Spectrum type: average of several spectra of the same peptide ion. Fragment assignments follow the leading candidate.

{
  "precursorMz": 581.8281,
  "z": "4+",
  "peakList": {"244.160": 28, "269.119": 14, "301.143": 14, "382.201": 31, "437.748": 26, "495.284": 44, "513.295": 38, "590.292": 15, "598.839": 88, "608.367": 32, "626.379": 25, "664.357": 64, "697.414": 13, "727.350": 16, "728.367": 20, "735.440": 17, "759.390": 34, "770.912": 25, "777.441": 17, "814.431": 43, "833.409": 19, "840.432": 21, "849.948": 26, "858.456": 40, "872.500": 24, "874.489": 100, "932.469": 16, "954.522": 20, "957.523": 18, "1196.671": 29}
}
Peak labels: y2 +PK = 244.160, y6 = 735.440, y7 +H = 872.500, y10 +PNI = 1196.671, y10++ = 598.839, y11++ +M = 664.357, y14++ +GGV = 770.912, y15++ +S = 814.431, y16++ +A = 849.948, b6 = 513.295, b7 +I = 626.379, b8 +A = 697.414, b7-H2O = 608.367, int. SGGV = 301.143, int. PNIHQ = 590.292, int. PNIHQH = 727.350
Best candidate: LLGGATIASGGVMPNIHQHLLPK
P(correct): 90%
Formula: C104H174N30O28S; Matched intensity: 54%; Cleavages seen: 9 of 22; Residues the ladder does not order: L1-T6, G10-V12, P14-I16, Q18-L21, P22-K23

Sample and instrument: The sample material stems from Zea mays. The experiment used CID for fragmentation.